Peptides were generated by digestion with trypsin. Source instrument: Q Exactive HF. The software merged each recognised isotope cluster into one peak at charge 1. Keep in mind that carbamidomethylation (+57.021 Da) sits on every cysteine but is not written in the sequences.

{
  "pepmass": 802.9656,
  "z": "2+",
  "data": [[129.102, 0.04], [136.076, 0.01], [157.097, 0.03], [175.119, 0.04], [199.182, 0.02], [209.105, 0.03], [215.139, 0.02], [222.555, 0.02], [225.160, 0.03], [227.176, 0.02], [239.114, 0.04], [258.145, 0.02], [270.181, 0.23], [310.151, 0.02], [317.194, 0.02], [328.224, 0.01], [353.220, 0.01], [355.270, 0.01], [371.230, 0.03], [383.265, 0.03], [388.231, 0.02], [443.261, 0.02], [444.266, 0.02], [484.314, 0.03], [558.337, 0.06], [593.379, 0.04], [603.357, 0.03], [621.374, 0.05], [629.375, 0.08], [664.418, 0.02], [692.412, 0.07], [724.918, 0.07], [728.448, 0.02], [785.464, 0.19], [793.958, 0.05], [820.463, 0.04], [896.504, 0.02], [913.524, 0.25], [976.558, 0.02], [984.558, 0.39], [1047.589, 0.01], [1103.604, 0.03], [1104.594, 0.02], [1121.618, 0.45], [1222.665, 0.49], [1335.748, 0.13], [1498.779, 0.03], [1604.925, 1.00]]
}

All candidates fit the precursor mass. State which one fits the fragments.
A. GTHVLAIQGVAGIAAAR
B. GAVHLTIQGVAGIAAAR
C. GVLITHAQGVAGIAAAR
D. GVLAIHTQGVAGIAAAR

C: GVLITHAQGVAGIAAAR. Matches among the b and y ions: 12 for A, 12 for B, 22 for C and 16 for D.

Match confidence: 99%
What each peak is: 129.102 [a(2)], 157.097 [b(2)], 175.119 [y(1)], 199.182 [internal LI-28], 209.105 [internal HA], 215.139 [internal IT], 227.176 [internal LI], 239.114 [internal TH], 270.181 [b(3)], 310.151 [internal THA], 317.194 [y(3)], 328.224 [internal LIT], 355.270 [a(4)], 383.265 [b(4)], 388.231 [y(4)], 484.314 [b(5)], 558.337 [y(6)], 593.379 [a(6)], 603.357 [b(6)-18], 621.374 [b(6)], 629.375 [y(7)], 664.418 [a(7)], 692.412 [b(7)], 724.918 [y(15)^2], 728.448 [y(8)], 785.464 [y(9)], 793.958 [precursor-18^2], 820.463 [b(8)], 896.504 [y(10)-17], 913.524 [y(10)], 976.558 [b(10)], 984.558 [y(11)], 1047.589 [b(11)], 1104.594 [y(12)-17], 1121.618 [y(12)], 1222.665 [y(13)], 1335.748 [y(14)], 1604.925 [precursor]